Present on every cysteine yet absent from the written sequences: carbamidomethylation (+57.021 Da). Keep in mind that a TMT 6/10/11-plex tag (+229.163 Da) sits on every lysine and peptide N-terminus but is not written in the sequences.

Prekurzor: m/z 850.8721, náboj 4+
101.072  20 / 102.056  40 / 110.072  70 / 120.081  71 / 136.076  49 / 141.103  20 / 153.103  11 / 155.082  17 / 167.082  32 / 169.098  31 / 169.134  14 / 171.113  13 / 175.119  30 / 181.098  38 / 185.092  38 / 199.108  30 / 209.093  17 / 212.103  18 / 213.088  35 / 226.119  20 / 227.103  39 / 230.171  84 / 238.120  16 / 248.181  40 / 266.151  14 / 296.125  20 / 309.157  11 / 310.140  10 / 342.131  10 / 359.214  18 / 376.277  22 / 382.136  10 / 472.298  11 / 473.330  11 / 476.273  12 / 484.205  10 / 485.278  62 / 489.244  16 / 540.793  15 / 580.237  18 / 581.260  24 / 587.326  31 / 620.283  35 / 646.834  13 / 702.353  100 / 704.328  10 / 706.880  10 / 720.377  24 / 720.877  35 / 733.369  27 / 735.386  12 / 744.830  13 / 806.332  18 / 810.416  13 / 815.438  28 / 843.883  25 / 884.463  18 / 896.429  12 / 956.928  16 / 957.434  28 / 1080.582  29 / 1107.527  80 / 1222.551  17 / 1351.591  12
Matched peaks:
175.119  y1
489.244  y4
620.283  y5
733.369  y6
896.429  y7
1107.527  y9
1222.551  y10
1351.591  y11
744.830  y12 2+
843.883  y14 2+
956.928  y16 2+
359.214  b1
472.298  b2
587.326  b3
702.353  b4
815.438  b5
884.463  b6-H3PO4
310.140  int(PDP)
342.131  int(DPE)
382.136  int(HED)
580.237  int(PTHED)
102.056  imm(E)
110.072  imm(H)
136.076  imm(Y)
230.171  tag ion
957.434  y16 2+ isotope
Putative peptide: ELDDIS[+79.9663]LT[+79.9663]PDPEPTHEDPNYLMANER
Match probability: 99%
Next best: none close
Modifications: phosphorylation on S6 and phosphorylation on T8 | Chemical formula: C136[13C]4H217N34[15N]O57P2S | Share of listed intensity explained: 48% | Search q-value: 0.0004 | Measured neutral mass: 3399.459 Da | Order taken from the database: S6-D10, P11-E12, P13-T14, P18-N19, A23-E25

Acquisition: Sample origin: Mus musculus. The peptides result from digestion with trypsin. The fragmentation method was HCD.